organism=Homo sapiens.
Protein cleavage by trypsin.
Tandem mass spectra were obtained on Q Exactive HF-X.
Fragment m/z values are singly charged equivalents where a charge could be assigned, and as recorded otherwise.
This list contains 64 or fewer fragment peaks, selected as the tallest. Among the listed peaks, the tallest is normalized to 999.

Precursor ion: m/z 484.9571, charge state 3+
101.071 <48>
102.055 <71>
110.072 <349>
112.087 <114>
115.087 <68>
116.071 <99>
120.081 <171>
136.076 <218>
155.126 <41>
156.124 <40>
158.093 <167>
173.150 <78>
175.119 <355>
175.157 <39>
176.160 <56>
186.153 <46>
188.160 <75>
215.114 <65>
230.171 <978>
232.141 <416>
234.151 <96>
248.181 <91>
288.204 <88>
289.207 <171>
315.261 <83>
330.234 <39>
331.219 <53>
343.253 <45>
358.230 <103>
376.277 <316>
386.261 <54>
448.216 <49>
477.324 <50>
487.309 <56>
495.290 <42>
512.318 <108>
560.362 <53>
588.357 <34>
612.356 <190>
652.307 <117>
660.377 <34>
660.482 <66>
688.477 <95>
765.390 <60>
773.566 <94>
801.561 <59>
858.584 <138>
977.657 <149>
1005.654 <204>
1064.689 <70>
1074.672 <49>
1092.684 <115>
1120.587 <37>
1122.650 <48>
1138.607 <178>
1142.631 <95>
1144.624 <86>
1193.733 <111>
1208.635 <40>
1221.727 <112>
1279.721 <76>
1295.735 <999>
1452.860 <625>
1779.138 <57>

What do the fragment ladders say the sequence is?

At charge 3+, a precursor m/z of 484.9571 gives a neutral mass of 1451.849 Da.

Here is the y series, read from the C-terminus and starting from water plus a proton (19.018):
y1 175.119: +156.101 = R
y2 232.141: +57.022 = G
y4 448.216: +216.075 = a gap that could be D + T, or E + S
y6 652.307: +204.091 = a gap that could be F + G
y7 765.390: +113.083 = L/I
y8 1122.650: +357.260 = K(+229.16)
Taking the last y ion from MH+ leaves 330.21 = T with the terminal +229.16

b ions in order from the N-terminus, measured from a proton (1.007):
b1 331.219: +330.212 = T with the terminal +229.16
b2 688.477: +357.258 = K(+229.16)
b3 801.561: +113.084 = L/I
b4 858.584: +57.023 = G
b5 1005.654: +147.070 = F
b6 1092.684: +87.030 = S
b7 1221.727: +129.043 = E
From the last b ion up to MH+ less water: 213.12 = a gap that could be G + R, or N + V

Record: peptide (+229.16)-TK(+229.16)IGFSEGR, matched; mass 1451.850 Da, calculated. The mass differences alone cannot distinguish L from I.

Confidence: secure, 99%
Peak annotations: imm. E 102.055, imm. R-NH3 112.087, imm. F 120.081, y1-NH3 158.093, y1 175.119, y2-NH3 215.114, cleaved tag 230.171, y2 232.141, b1 331.219, y4 448.216, y6 652.307, a2 660.482, b2 688.477, y7 765.390, a3 773.566, b3 801.561, b4 858.584, a5 977.657, b5 1005.654, a6 1064.689, b6-H2O 1074.672, b6 1092.684, y8 1122.650, a7 1193.733, b7 1221.727, p 1452.860